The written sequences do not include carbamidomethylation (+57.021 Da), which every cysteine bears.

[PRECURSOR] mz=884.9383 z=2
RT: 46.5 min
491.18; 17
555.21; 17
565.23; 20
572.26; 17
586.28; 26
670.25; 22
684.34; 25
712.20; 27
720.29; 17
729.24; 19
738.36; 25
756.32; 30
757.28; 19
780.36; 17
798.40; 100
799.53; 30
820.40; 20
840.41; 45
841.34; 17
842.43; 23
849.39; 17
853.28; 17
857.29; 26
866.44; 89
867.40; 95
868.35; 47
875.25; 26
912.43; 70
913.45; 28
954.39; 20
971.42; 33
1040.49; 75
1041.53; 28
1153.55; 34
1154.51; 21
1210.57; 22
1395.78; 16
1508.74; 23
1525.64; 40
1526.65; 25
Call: MNQNQIQNPETQVPK [99%]
Modifications: none
Formula: C73H121N23O26S
Mass error: +2.6 ppm
Intensity explained: 52%
Species: Thermaerobacillus caldiproteolyticus
Order taken from the database: M1-Q3, N4-Q5, P9-E10, T11-V13, P14-K15
Marked peaks: 555.21 y5-17, 572.26 y5, 684.34 y6-17, 712.20 b6-17, 729.24 b6, 780.36 y7-18, 798.40 y7, 799.53 y7 13C, 857.29 b7, 912.43 y8, 913.45 y8 13C, 954.39 b8-17, 971.42 b8, 1040.49 y9, 1041.53 y9 13C, 1153.55 y10, 1154.51 y10 13C, 1395.78 y12, 1525.64 b13, 1526.65 b13 13C

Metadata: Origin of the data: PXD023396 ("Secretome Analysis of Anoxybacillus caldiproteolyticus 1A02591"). Taxonomy: Thermaerobacillus caldiproteolyticus. The sample was digested using trypsin. Acquisition: CID on LTQ Orbitrap Elite. Fragment tolerance: 0.5 m/z.